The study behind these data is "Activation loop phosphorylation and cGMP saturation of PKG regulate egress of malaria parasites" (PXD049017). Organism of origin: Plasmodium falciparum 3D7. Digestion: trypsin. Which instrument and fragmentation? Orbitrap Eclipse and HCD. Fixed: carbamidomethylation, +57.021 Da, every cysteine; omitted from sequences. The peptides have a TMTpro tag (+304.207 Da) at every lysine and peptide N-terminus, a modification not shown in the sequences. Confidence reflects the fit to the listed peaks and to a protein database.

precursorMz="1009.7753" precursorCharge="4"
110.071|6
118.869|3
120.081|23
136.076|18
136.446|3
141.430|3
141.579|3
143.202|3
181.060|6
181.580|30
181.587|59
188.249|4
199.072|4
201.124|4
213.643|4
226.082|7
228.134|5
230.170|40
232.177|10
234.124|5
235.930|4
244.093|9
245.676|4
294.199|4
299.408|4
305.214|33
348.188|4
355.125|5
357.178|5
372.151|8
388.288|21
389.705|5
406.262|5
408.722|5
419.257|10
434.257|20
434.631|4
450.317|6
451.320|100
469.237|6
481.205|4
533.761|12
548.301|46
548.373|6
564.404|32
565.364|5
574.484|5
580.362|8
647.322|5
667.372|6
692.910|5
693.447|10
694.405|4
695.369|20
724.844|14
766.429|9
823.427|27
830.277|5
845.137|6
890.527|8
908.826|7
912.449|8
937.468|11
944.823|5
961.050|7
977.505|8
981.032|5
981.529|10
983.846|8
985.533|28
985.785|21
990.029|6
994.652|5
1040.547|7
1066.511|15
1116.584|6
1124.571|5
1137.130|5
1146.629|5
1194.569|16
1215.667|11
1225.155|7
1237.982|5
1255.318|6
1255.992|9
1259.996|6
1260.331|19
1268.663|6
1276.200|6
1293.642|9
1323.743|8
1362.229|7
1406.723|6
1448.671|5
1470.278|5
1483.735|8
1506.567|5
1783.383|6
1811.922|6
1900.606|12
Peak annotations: 451.320 -> y1 | 564.404 -> y2 | 693.447 -> y3 | 434.257 -> b1 | 548.301 -> b2 | 695.369 -> b3 | 823.427 -> b4 | 937.468 -> b5 | 1066.511 -> b6 | 1194.569 -> b7 | 1293.642 -> b8 | 1406.723 -> b9 | 1362.229 -> b17(2+) | 890.527 -> y5-98 | 1215.667 -> y8-98 | 1146.629 -> b14-17(2+) | 406.262 -> a1 | 667.372 -> a3 | 357.178 -> internal-EQV | 372.151 -> internal-QNE | 120.081 -> immonium F | 305.214 -> whole tag
Call: ENFQNEQVILEDIKREEPNNS(+79.97)QEIK
Reliability: 99%
Lower-ranked matches: none
Molecular formula: C153[13C]21H283N40[15N]6O60P
Theoretical neutral mass: 4035.0772 Da
Cleavages seen: 13 of 24
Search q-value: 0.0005
Measured neutral mass: 4035.072 Da
Stretches of unproven order: L10-E17, P18-Q22